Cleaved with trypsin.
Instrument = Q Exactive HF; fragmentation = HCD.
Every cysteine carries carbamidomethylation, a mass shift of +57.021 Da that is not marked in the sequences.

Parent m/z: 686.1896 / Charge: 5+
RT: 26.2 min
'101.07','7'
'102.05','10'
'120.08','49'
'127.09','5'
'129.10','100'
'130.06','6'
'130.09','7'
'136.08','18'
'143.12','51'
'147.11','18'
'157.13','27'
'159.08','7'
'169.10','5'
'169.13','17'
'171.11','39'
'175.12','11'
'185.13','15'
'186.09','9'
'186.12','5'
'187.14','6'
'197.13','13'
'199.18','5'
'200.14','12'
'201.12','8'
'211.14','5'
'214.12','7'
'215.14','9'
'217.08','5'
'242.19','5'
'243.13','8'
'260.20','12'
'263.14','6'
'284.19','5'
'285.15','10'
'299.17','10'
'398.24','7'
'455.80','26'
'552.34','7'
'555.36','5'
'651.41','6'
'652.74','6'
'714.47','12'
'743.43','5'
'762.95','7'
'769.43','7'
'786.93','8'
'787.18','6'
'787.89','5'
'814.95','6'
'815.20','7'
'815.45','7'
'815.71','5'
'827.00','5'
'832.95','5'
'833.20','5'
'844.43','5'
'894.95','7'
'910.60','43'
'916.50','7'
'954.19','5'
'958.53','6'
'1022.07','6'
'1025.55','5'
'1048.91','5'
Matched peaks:
102.05,immonium E
120.08,immonium F
129.10,y1-18
130.09,y1-17
143.12,a2
147.11,y1
171.11,b2
242.19,y2-18
260.20,y2
284.19,b3
285.15,int ANV
299.17,int IAN
398.24,int IANV
455.80,y8^2
552.34,int PVLEL
555.36,y10^2
651.41,int PVLELV
714.47,y6
910.60,y8
1022.07,y18^2
Matches: {"VAIANVLKEEGFIEDFKIEGDAKPVLELVLK": "90%"}
Mods: none
Formula: C159H260N36O47
Theoretical neutral mass: 3425.9062 Da
Mass error: +1.6 ppm
Bond coverage: 8 of 30
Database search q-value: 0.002
Order taken from the database: V1-A2, A4-I13, E14-D21, A22-K23, P24-V25, L26-V29